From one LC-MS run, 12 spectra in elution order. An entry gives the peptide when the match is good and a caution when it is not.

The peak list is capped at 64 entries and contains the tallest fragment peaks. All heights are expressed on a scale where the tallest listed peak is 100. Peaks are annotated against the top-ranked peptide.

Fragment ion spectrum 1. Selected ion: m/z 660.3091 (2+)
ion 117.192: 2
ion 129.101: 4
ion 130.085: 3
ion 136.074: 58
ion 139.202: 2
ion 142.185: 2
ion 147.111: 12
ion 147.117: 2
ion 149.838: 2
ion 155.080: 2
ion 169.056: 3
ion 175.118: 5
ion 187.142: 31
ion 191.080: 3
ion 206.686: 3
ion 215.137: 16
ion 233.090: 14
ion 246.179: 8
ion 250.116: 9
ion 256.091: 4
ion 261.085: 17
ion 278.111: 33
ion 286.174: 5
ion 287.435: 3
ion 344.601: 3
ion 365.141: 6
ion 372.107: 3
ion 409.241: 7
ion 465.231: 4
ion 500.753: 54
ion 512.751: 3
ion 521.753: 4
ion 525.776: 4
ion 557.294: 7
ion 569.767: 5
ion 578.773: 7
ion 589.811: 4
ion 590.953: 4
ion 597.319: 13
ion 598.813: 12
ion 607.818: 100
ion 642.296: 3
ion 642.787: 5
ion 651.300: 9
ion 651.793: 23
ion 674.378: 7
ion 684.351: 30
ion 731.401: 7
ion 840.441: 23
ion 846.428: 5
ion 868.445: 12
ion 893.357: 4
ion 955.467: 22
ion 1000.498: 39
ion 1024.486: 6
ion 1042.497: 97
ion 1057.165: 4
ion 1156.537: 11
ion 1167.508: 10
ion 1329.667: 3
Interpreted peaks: 1042.497 y9 | 136.074 imm Y | 278.111 b2 | 684.351 y6 | 840.441 y7 | 651.793 prec-NH3²⁺ | 955.467 y8 | 261.085 b2-NH3 | 597.319 y5 | 147.111 y1 | 1156.537 y10 | 651.300 prec-H2O²⁺ | 250.116 a2 | 246.179 y2 | 578.773 y10²⁺ | 409.241 y3 | 1024.486 y9-H2O | 365.141 b3 | 569.767 y10-H2O²⁺ | 129.101 y1-H2O | 521.753 y9²⁺ | 893.357 b8-H2O | 512.751 y9-H2O²⁺ | 130.085 y1-NH3
Assignment: YNSDK(fo)SSTYVK 0.90
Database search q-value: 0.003

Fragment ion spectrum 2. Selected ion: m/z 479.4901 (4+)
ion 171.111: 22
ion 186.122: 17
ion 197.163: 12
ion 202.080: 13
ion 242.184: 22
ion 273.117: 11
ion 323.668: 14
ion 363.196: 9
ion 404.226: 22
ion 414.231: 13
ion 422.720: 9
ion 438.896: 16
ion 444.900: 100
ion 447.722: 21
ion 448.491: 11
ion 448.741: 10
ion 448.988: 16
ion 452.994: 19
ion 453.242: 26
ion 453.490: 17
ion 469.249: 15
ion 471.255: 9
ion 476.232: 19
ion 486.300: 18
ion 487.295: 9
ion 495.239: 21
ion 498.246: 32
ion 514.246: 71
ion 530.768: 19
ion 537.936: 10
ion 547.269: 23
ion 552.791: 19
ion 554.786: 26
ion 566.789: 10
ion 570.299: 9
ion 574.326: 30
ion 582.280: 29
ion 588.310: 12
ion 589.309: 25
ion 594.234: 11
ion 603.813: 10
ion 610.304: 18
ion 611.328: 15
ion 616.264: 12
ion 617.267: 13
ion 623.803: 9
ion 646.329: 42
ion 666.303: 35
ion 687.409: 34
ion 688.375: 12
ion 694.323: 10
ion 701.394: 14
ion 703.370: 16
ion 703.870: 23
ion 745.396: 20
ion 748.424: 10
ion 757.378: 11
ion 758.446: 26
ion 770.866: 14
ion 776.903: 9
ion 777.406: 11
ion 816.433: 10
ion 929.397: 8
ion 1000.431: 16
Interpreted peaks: no assignments
Assignment: unassigned

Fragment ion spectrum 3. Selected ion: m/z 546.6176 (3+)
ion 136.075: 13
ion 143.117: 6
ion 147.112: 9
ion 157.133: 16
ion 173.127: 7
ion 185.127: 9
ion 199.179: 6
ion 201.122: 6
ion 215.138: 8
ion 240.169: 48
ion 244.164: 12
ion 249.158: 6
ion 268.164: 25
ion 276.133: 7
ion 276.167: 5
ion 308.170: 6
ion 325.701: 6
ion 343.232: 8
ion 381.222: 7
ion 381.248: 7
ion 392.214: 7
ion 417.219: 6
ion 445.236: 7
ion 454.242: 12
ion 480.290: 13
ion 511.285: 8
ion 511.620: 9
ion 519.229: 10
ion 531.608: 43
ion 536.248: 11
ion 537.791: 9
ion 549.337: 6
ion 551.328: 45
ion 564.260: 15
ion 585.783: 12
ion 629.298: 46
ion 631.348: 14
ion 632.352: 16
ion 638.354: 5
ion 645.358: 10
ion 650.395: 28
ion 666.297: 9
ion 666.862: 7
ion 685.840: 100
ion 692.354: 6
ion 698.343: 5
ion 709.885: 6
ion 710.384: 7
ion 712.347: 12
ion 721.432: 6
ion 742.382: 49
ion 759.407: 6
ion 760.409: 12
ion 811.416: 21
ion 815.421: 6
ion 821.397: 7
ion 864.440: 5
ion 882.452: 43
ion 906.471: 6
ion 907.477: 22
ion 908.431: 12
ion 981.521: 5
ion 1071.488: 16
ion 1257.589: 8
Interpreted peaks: no assignments
Assignment: no reliable match

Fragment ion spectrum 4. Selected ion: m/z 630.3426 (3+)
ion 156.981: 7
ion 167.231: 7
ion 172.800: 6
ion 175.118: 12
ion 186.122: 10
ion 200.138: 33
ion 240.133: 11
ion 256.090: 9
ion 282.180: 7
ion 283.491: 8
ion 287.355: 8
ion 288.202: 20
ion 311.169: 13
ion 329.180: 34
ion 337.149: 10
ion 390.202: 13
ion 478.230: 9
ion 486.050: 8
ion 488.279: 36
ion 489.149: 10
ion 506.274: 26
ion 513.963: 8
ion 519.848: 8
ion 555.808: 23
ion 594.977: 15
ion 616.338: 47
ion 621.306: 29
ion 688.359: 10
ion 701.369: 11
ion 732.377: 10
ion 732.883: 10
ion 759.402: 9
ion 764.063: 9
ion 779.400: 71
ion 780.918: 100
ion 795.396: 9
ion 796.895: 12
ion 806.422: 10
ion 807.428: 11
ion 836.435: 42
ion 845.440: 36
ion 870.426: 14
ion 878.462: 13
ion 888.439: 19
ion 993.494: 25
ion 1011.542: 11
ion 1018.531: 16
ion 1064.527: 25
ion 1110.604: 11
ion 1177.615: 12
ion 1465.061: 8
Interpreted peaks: 780.918 y13²⁺ | 779.400 y6 | 616.338 y5 | 836.435 y14-H2O²⁺ | 488.279 y4 | 845.440 y14²⁺ | 329.180 b3 | 200.138 b2 | 506.274 b9²⁺ | 1064.527 y9 | 993.494 y8 | 555.808 b10²⁺ | 288.202 y2 | 878.462 y7 | 390.202 y6²⁺ | 311.169 b3-H2O | 175.118 y1 | 1177.615 y10 | 1011.542 b9 | 701.369 b12²⁺ | 1110.604 b10
Assignment: AKEPTK(cam)LADVYQAELR 0.70

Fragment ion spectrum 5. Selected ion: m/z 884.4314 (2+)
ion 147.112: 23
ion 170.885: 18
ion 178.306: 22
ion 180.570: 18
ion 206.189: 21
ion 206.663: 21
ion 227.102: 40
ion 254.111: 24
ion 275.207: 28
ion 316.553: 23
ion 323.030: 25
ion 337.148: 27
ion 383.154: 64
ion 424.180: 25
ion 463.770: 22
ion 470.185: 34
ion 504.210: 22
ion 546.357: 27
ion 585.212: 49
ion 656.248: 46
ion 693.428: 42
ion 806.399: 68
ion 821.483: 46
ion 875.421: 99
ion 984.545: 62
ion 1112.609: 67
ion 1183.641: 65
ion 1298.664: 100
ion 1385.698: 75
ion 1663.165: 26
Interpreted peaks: 1298.664 y11 | 875.421 prec-H2O²⁺ | 1385.698 y12 | 806.399 y14²⁺ | 1112.609 y9 | 1183.641 y10 | 383.154 b4 | 984.545 y8 | 585.212 b6 | 656.248 b7 | 821.483 y7 | 693.428 y6 | 227.102 PE internal | 470.185 b5 | 275.207 y2 | 546.357 y5 | 254.111 b3 | 147.112 y1
Assignment: (fo)-AGPESDAQYQFTGIKK 0.90
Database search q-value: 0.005

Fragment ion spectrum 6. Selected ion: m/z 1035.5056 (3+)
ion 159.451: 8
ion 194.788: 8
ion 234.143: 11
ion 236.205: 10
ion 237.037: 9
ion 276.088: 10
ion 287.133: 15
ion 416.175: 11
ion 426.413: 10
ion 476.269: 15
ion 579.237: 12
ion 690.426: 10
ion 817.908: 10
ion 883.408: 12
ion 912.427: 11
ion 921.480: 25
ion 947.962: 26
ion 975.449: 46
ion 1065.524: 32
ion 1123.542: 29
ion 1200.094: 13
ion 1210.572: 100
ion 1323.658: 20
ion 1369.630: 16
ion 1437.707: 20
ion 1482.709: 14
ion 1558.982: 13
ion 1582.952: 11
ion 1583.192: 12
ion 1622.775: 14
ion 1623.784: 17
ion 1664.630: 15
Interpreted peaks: 1210.572 y12 | 975.449 b9 | 1065.524 y21²⁺ | 1123.542 y11 | 947.962 b18²⁺ | 921.480 y9 | 1323.658 y13 | 1437.707 y14 | 1623.784 y16 isotope | 1369.630 b13 | 476.269 y4 | 287.133 b3 | 1482.709 b14 | 1622.775 y16 | 579.237 b5 | 416.175 b4 | 234.143 y2
Assignment: TGQEYKPGNPPAEIGQNISSN(deam)SSASILESK 0.90
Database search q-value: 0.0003

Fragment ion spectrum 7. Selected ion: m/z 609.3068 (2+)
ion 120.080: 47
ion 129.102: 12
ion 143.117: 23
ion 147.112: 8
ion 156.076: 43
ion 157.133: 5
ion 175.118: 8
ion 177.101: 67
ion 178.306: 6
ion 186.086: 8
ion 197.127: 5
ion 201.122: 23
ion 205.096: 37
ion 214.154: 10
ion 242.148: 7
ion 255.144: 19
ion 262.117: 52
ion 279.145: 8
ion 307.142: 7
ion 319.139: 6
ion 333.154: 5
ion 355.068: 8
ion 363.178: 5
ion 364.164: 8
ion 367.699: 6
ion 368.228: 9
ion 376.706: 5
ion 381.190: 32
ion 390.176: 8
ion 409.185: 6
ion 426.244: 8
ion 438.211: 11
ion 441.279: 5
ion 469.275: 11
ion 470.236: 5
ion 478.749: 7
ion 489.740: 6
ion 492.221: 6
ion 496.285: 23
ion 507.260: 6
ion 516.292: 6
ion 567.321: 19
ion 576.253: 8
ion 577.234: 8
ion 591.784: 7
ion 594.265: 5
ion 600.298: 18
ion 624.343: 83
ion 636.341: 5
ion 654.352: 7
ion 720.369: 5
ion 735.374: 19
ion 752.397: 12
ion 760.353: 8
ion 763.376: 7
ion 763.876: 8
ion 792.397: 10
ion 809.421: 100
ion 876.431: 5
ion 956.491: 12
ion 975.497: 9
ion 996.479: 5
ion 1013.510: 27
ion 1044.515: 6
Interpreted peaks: 809.421 y9 | 624.343 y7 | 177.101 a2 | 262.117 b3 | 120.080 imm F | 156.076 y1 | 205.096 b2 | 381.190 a4 | 1013.510 y11 | 496.285 y5 | 255.144 y2 | 735.374 y8-NH3 | 567.321 y6 | 600.298 prec-H2O²⁺ | 956.491 y10 | 752.397 y8 | 792.397 y9-NH3 | 368.228 y3 | 576.253 b6-H2O | 186.086 GQ internal | 390.176 GFGQ internal | 577.234 b6-NH3 | 478.749 y10²⁺ | 242.148 GAL internal | 409.185 b4 | 1044.515 b12-H2O | 507.260 y11²⁺ | 376.706 y8²⁺ | 996.479 y11-NH3 | 594.265 b6 | 470.236 y10-NH3²⁺ | 333.154 FGQ internal
Assignment: GFGFGQGAGALVH 0.99
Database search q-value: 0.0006

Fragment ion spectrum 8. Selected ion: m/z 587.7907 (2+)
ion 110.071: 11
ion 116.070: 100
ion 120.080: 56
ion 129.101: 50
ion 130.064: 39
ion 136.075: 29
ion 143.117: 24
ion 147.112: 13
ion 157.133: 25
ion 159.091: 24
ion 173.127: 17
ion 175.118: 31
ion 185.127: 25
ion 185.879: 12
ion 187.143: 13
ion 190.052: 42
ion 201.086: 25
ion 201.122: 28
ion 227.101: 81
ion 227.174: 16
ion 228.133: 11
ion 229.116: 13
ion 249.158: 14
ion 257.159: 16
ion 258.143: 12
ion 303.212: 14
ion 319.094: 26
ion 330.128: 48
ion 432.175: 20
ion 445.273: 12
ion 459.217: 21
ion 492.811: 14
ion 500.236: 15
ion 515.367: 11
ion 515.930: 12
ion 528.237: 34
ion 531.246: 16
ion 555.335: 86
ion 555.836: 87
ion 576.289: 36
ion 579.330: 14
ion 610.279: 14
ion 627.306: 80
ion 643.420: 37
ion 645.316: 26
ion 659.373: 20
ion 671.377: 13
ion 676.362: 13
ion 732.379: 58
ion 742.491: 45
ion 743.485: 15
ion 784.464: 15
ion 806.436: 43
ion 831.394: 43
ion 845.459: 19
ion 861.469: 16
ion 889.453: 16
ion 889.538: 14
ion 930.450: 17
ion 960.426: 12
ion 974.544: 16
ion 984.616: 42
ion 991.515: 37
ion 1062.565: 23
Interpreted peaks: 116.070 y1 | 227.101 y2-H2O | 627.306 b6-H2O | 129.101 a1 | 831.394 b7 | 528.237 b5-H2O | 645.316 b6 | 159.091 imm W | 459.217 b4 | 258.143 b2
Assignment: (cam)-VTNSSVWVEP 0.50

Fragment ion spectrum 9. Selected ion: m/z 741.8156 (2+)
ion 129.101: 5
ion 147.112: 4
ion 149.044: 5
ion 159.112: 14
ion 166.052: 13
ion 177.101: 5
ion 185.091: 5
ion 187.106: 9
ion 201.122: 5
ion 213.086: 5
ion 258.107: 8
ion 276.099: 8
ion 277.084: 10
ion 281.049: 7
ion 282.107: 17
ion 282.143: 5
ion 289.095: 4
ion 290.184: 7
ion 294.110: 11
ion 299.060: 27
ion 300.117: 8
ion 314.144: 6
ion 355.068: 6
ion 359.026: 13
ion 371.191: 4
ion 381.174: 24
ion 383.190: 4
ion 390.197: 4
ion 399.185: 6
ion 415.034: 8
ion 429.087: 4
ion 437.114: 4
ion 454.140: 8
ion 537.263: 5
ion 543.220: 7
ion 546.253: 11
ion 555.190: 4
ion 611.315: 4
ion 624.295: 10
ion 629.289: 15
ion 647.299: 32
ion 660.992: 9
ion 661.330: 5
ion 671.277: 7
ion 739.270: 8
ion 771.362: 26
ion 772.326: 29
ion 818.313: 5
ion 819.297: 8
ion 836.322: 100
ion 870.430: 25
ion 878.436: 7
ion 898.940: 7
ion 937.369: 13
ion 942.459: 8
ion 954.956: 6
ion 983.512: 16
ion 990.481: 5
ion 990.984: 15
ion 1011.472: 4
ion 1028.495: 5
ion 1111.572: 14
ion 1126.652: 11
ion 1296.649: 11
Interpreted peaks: 836.322 y7 | 647.299 b6 | 772.326 y7-CH4SO | 381.174 b4-H2O | 282.107 b3-H2O | 629.289 b6-H2O | 159.112 SV-CO internal | 937.369 y8 | 166.052 y1 | 294.110 y2 | 546.253 b5 | 277.084 y2-NH3 | 187.106 SV internal | 454.140 y3 | 739.270 y6 | 300.117 b3 | 819.297 y7-NH3 | 276.099 y2-H2O | 671.277 PPSTC(cam)Q internal | 543.220 PPSTC(cam) internal | 399.185 b4 | 185.091 a2 | 282.143 PPS internal | 213.086 b2 | 818.313 y7-H2O | 289.095 C(cam)Q internal | 1011.472 b10-H2O | 371.191 a4 | 383.190 TPPS internal | 437.114 y3-NH3 | 555.190 y4
Assignment: DPSVFTPPSTC(cam)QM(ox) 0.99
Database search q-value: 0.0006

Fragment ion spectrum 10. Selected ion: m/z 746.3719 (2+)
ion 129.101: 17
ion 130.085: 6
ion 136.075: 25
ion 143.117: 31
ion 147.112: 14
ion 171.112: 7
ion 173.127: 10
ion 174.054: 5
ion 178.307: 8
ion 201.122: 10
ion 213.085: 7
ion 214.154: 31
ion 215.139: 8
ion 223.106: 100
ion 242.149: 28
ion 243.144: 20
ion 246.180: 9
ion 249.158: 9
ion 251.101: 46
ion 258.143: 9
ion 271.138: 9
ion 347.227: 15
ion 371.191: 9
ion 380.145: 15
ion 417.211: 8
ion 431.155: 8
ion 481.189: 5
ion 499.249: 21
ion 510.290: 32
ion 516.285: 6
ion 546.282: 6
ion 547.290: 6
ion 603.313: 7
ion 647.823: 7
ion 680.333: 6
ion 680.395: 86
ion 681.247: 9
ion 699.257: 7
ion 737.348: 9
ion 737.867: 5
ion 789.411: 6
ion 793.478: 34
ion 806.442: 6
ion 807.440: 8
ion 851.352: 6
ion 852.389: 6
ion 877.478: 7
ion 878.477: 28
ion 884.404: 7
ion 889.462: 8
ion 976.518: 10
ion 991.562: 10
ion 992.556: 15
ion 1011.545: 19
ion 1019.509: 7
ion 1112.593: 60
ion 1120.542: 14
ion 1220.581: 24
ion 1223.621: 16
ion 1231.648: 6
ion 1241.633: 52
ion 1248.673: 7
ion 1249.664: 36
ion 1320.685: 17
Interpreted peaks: 223.106 a2 | 680.395 y6 | 1112.593 y9 | 1241.633 y10 | 251.101 b2 | 793.478 y7 | 510.290 y4 | 143.117 IG-CO internal | 136.075 imm Y | 1011.545 y8 | 129.101 y1-H2O | 1223.621 y10-H2O | 380.145 b3 | 347.227 y3 | 147.112 y1 | 173.127 TV-CO internal | 201.122 TV internal | 681.247 b5-H2O | 246.180 y2 | 171.112 IG internal | 699.257 b5 | 851.352 b7-H2O | 130.085 y1-NH3 | 481.189 b4
Assignment: SYETW(diox)IGIYTVK 0.90
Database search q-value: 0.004

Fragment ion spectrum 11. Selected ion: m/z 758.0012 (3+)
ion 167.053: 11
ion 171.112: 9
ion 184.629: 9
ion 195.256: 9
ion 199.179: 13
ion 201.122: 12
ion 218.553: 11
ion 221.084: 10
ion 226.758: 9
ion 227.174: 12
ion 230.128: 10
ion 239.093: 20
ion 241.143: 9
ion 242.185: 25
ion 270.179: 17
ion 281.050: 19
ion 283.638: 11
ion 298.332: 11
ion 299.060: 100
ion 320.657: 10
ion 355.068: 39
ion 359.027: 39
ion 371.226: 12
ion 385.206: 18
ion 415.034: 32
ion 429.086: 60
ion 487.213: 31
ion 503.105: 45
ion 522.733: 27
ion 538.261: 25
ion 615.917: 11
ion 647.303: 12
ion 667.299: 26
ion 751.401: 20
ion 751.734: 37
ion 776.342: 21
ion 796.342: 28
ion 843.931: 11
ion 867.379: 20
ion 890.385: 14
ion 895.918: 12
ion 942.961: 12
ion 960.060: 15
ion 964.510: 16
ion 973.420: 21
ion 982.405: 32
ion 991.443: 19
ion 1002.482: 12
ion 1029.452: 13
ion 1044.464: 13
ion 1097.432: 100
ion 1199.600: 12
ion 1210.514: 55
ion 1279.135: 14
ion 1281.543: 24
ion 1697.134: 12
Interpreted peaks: 1097.432 y9 | 1210.514 y10 | 982.405 y8 | 796.342 y6 | 667.299 y5 | 538.261 y4 | 242.185 a2 | 1281.543 y11 | 973.420 b8-H2O | 776.342 b6 | 867.379 y7 | 385.206 b3 | 270.179 b2 | 890.385 b7 | 1044.464 b9-H2O | 647.303 b5
Assignment: (cam)-VIDFDENTALDDAEEESFR 0.65

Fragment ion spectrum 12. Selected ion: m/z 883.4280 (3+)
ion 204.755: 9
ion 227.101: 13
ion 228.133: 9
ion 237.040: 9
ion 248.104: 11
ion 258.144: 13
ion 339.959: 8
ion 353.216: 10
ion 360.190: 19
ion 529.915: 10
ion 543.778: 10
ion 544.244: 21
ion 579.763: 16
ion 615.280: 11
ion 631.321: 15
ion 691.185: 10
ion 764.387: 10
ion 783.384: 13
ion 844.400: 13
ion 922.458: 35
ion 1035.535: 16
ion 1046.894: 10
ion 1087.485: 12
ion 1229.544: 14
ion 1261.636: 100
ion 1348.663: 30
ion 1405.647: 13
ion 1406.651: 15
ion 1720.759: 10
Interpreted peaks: 1261.636 y11 | 922.458 y8 | 1348.663 y12 | 1035.535 y9 | 631.321 y11²⁺ | 258.144 b2 | 227.101 PE internal | 844.400 b8 | 1087.485 b11 | 764.387 y6 | 353.216 b3-H2O
Assignment: (cam)-LSLESEGAGEGAAASPELSALEEAFR 0.35

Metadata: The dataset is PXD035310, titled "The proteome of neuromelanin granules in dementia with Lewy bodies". Taxonomy: Homo sapiens. The proteins had been digested by trypsin. Acquired on Orbitrap Fusion Lumos with HCD.